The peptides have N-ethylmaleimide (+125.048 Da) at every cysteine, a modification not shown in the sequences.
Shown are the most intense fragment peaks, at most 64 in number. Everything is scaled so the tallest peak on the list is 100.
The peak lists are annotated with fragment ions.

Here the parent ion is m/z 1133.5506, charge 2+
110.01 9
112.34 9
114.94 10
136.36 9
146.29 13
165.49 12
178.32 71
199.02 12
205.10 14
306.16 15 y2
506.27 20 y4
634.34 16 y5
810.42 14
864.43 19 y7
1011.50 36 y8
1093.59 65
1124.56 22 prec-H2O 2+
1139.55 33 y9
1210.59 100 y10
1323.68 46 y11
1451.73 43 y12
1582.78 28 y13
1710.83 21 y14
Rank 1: AAGDLQQMQIAQFETQSLMR (very strong, 99%)
Modifications: none
Elemental formula: C95H156N28O32S2
Calculated monoisotopic mass: 2265.0882 Da
Share of listed intensity explained: 63%
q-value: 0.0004
Residues whose order the peaks leave open: A1-Q6, E14-T15, S17-L18, M19-R20

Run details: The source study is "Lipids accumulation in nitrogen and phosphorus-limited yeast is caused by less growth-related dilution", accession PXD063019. Organisms in this study: Yarrowia lipolytica and Rhodotorula toruloides. Conditions of this sample: strain: IFO0880; material: cells; method: label-free data-dependent acquisition, Orbitrap Fusion Lumos. The proteins had been digested by trypsin. Fragmentation was carried out by HCD.